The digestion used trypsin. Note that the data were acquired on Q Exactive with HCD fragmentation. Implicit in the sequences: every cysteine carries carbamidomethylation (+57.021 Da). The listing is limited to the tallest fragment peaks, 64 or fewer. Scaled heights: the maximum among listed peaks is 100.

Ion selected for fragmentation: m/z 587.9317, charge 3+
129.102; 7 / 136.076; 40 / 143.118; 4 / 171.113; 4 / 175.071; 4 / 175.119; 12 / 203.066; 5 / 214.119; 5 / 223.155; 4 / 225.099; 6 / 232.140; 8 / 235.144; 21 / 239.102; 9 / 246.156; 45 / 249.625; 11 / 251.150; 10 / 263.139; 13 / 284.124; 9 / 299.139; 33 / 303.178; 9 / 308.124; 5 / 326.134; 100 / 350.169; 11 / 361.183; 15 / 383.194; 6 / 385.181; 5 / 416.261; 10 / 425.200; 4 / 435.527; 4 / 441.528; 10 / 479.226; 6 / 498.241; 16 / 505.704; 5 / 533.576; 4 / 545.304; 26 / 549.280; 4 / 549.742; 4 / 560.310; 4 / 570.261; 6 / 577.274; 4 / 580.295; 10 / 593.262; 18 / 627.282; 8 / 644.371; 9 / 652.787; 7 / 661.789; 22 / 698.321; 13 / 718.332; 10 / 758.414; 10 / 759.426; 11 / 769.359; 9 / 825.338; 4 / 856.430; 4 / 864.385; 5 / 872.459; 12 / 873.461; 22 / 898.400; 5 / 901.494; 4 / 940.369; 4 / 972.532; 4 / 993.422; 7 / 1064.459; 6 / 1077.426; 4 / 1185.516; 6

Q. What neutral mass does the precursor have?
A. 1760.773 Da, obtained as 3 × (m/z − 1.00728).

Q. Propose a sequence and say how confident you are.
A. YYLHSAEEAAEHN(deam)AR
Confidence in the match: confident, 99%
Competing matches: n/a

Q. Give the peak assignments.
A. {"immonium Y": 136.08, "y1": 175.12, "internal LH-28": 223.16, "internal HS": 225.10, "y2": 246.16, "y4(2+)": 249.63, "internal LH": 251.15, "a2": 299.14, "y3": 361.18, "y7(2+)": 385.18, "y12(3+)": 441.53, "y13(3+)": 479.23, "y4": 498.24, "y9-17(2+)": 505.70, "y14(3+)": 533.58, "a4": 549.28, "y10(2+)": 549.74, "b4": 577.27, "y11(2+)": 593.26, "y5": 627.28, "y12-18(2+)": 652.79, "y12(2+)": 661.79, "y6": 698.32, "y13(2+)": 718.33, "y7": 769.36, "b7": 864.39, "y8": 898.40, "b8": 993.42, "b9": 1064.46, "y11": 1185.52}